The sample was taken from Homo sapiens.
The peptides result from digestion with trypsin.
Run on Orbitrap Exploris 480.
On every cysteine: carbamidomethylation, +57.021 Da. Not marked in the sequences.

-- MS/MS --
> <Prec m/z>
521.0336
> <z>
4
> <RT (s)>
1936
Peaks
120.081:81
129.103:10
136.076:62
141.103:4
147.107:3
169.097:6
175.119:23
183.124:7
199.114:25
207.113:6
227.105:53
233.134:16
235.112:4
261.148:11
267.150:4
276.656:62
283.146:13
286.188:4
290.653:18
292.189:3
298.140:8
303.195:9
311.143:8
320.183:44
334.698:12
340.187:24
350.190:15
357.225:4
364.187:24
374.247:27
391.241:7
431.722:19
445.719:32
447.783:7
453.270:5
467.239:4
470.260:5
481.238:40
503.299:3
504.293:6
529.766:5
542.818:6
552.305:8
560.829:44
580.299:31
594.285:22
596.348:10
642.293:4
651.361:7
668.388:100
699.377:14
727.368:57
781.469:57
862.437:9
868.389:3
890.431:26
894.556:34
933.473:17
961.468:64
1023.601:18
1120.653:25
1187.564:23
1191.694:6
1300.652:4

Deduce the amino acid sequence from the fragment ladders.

The neutral mass of the precursor (m/z 521.0336, 4+) is 2080.105 Da.

y series, C-terminal residue first, counted from water plus a proton (19.018):
y1 175.119: +156.101 = R
y3 374.247: +199.128 = perhaps A + K (order unknown)
y5 668.388: +294.141 = maybe F + F
y6 781.469: +113.081 = L/I
y7 894.556: +113.087 = L/I
y8 1023.601: +129.045 = E
y9 1120.653: +97.052 = P
y10 1191.694: +71.041 = A
Step from the last y ion to MH+: 889.42 = an unresolved gap

For the b series, read from the N-terminus and start from a proton (1.007):
b1 183.124: +182.117 = R with the terminal +26.02
b2 320.183: +137.059 = H
b4 580.299: +260.116 = perhaps L/I + M(+15.99), or P + Y (order unknown)
b5 727.368: +147.069 = F
b6 890.431: +163.063 = Y
b7 961.468: +71.037 = A
b9 1187.564: +226.096 = perhaps E + P (order unknown)
b10 1300.652: +113.088 = L/I

From these steps alone: [+26.0157]-RH[gap 260.116]FYAPELL[gap 294.141][gap 199.128]R. Each L may be isoleucine.

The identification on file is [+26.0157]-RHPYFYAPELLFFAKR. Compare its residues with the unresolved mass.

260.116 Da is PY, whose residues add up to 260.116.
294.141 Da is FF, whose residues add up to 294.137.
199.128 Da is AK, whose residues add up to 199.132.
Whole peptide: calculated 2080.105 Da, measured 2080.105.

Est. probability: 0.85
Fragment ions: 120.081 is immonium F, 136.076 is immonium Y, 141.103 is int. AP-28, 169.097 is int. AP, 175.119 is y1, 183.124 is b1, 286.188 is y2-17, 290.653 is b4^2, 292.189 is a2, 298.140 is int. APE, 320.183 is b2, 334.698 is y5^2, 340.187 is int. PEL, 357.225 is y3-17, 364.187 is b5^2, 374.247 is y3, 391.241 is y6^2, 445.719 is b6^2, 447.783 is y7^2, 453.270 is int. PELL, 481.238 is b7^2, 503.299 is y8-18^2, 504.293 is y4-17, 529.766 is b8^2, 552.305 is a4, 560.829 is y9^2, 580.299 is b4, 594.285 is b9^2, 596.348 is y10^2, 642.293 is int. PYFYA, 651.361 is y5-17, 668.388 is y5, 699.377 is a5, 727.368 is b5, 781.469 is y6, 862.437 is a6, 890.431 is b6, 894.556 is y7, 933.473 is a7, 961.468 is b7, 1023.601 is y8, 1120.653 is y9, 1187.564 is b9, 1191.694 is y10, 1300.652 is b10